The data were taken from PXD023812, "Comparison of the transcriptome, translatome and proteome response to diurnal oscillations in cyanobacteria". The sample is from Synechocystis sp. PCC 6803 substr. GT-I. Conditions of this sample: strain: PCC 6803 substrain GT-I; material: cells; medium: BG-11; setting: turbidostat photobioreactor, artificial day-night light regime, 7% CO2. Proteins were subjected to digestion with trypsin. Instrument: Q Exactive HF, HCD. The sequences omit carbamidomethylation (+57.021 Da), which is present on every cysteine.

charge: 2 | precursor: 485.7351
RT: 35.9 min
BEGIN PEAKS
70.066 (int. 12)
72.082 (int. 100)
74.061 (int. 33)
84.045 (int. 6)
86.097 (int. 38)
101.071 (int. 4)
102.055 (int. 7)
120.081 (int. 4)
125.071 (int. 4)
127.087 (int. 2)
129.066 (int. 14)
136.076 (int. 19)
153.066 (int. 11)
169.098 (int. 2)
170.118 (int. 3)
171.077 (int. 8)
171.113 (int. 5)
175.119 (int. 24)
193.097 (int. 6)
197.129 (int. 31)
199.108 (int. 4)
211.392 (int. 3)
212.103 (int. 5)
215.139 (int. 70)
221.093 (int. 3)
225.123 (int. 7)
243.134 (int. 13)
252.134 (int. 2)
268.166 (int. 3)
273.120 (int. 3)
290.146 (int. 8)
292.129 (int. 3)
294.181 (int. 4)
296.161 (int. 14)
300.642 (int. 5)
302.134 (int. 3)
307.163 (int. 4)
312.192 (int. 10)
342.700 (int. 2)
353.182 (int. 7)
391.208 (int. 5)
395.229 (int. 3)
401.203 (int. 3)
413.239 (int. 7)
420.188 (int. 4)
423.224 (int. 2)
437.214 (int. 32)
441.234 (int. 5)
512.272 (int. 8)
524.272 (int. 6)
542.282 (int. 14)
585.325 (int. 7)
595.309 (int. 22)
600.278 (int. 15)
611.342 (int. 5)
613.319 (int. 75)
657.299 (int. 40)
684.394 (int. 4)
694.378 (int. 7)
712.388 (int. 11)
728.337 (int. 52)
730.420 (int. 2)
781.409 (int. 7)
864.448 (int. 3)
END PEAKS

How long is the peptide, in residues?
Peptide length = 8 residues.

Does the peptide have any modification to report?
Nope.

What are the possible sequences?
EIAGYFDR
Probability correct: 99%

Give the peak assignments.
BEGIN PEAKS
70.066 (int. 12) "?"
72.082 (int. 100) "?"
74.061 (int. 33) "?"
84.045 (int. 6) "immonium E-H2O"
86.097 (int. 38) "immonium L/I"
101.071 (int. 4) "int(AG-CO)"
102.055 (int. 7) "a1"
120.081 (int. 4) "immonium F"
125.071 (int. 4) "?"
127.087 (int. 2) "?"
129.066 (int. 14) "int(AG)"
136.076 (int. 19) "immonium Y"
153.066 (int. 11) "?"
169.098 (int. 2) "?"
170.118 (int. 3) "?"
171.077 (int. 8) "?"
171.113 (int. 5) "?"
175.119 (int. 24) "y1"
193.097 (int. 6) "int(GY-CO)"
197.129 (int. 31) "?"
199.108 (int. 4) "?"
211.392 (int. 3) "?"
212.103 (int. 5) "?"
215.139 (int. 70) "a2"
221.093 (int. 3) "int(GY)"
225.123 (int. 7) "b2-H2O"
243.134 (int. 13) "b2"
252.134 (int. 2) "?"
268.166 (int. 3) "?"
273.120 (int. 3) "y2-NH3"
290.146 (int. 8) "y2"
292.129 (int. 3) "y4-NH3^2"
294.181 (int. 4) "?"
296.161 (int. 14) "b3-H2O"
300.642 (int. 5) "y4^2"
302.134 (int. 3) "?"
307.163 (int. 4) "?"
312.192 (int. 10) "?"
342.700 (int. 2) "?"
353.182 (int. 7) "b4-H2O"
391.208 (int. 5) "?"
395.229 (int. 3) "?"
401.203 (int. 3) "?"
413.239 (int. 7) "?"
420.188 (int. 4) "y3-NH3"
423.224 (int. 2) "?"
437.214 (int. 32) "y3"
441.234 (int. 5) "?"
512.272 (int. 8) "?"
524.272 (int. 6) "?"
542.282 (int. 14) "?"
585.325 (int. 7) "?"
595.309 (int. 22) "?"
600.278 (int. 15) "y4"
611.342 (int. 5) "?"
613.319 (int. 75) "?"
657.299 (int. 40) "y5"
684.394 (int. 4) "?"
694.378 (int. 7) "?"
712.388 (int. 11) "?"
728.337 (int. 52) "y6"
730.420 (int. 2) "?"
781.409 (int. 7) "?"
864.448 (int. 3) "?"
END PEAKS

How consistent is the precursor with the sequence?
Error in ppm: +0.1 (calculated m/z 485.7351).

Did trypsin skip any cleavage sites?
None present.